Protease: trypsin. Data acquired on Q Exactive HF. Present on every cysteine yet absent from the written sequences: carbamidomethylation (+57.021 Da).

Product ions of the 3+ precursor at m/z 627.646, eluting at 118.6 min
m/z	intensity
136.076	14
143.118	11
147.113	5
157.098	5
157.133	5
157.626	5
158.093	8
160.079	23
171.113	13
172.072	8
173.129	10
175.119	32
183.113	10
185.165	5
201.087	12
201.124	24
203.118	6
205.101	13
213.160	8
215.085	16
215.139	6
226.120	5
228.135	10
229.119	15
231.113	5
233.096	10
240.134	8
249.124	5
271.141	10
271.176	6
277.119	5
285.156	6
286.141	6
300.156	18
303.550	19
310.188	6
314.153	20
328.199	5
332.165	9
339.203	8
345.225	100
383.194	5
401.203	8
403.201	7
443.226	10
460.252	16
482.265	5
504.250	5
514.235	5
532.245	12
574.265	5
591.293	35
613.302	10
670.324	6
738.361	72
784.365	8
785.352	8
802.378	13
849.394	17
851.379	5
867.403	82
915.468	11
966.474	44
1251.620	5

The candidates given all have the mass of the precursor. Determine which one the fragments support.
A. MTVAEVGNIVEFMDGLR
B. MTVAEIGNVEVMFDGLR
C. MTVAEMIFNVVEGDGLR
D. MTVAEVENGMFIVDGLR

Candidate A. The matched b and y ions number 13 for A, 10 for B, 7 for C and 7 for D.

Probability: 99%
Marked peaks:
175.119: y1 +R
345.225: y3 +GL
460.252: y4 +D
591.293: y5 +M
738.361: y6 +F
867.403: y7 +E
966.474: y8 +V
233.096: b2 +MT
332.165: b3 +V
403.201: b4 +A
532.245: b5 +E
802.378: b8 +VGN
915.468: b9 +I
158.093: y1-NH3
271.176: y2-NH3
328.199: y3-NH3
443.226: y4-NH3
574.265: y5-NH3
849.394: y7-H2O
215.085: b2-H2O
314.153: b3-H2O
514.235: b5-H2O
613.302: b6-H2O
670.324: b7-H2O
784.365: b8-H2O
785.352: b8-NH3
205.101: a2
504.250: a5
143.118: internal-VA-CO
157.098: internal-VG
171.113: internal-VA
172.072: internal-GN
173.129: internal-TV-CO
183.113: internal-TV-H2O
185.165: internal-IV-CO
201.087: internal-AE
201.124: internal-TV
213.160: internal-IV
228.135: internal-NI
229.119: internal-EV
249.124: internal-EF-CO
271.141: internal-VGN
277.119: internal-EF
285.156: internal-GNI
286.141: internal-EVG
300.156: internal-VAE
401.203: internal-TVAE